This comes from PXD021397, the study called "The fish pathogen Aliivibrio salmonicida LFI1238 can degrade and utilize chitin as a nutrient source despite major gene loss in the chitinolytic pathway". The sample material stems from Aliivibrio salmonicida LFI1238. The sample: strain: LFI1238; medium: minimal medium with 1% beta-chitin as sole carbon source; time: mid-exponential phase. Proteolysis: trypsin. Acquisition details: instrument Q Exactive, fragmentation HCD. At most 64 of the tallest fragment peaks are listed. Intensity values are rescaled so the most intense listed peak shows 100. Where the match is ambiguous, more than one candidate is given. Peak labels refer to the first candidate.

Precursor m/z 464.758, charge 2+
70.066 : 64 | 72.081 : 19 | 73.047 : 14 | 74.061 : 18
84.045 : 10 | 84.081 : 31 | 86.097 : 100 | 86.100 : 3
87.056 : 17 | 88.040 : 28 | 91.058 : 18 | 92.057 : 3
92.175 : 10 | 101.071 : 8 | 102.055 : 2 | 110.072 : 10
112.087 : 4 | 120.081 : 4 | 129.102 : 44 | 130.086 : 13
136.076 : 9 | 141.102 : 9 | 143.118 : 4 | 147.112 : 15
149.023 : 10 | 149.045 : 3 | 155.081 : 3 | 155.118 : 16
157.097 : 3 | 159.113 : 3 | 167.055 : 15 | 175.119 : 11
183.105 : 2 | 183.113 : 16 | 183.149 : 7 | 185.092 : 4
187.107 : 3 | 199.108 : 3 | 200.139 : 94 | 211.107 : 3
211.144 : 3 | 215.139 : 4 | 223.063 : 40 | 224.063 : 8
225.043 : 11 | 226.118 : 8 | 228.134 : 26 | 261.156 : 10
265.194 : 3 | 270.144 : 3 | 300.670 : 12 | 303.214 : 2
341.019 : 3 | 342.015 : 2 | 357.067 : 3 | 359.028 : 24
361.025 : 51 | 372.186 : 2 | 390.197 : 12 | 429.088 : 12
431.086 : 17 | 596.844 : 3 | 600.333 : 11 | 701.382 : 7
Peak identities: y(1) +K at 147.112; y(2) +N at 261.156; y(3) +E at 390.197; y(5) +PI at 600.333; y(5)^2 at 300.670; y(6) +T at 701.382; b(2) +NI at 228.134; y(1)-H2O at 129.102; y(1)-NH3 at 130.086; y(3)-H2O at 372.186; b(2)-NH3 at 211.107; a(1) at 87.056; a(2) at 200.139; PI-CO internal at 183.149; TP internal at 199.108; PI internal at 211.144; IT internal at 215.139; imm. P at 70.066; imm. T at 74.061; imm. E-H2O at 84.045; imm. K-NH3 at 84.081; imm. L/I at 86.097; imm. E at 102.055
Sequences that fit: {"NITPIENK": "99%"}
PTMs: none; Intensity explained: 55%; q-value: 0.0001; Protein match: Lipoprotein (VSAL_I2351, B6EJQ4); Protein positions: 45-52; Measured neutral mass: 927.501 Da; Order taken from the database: N1-I2, P4-I5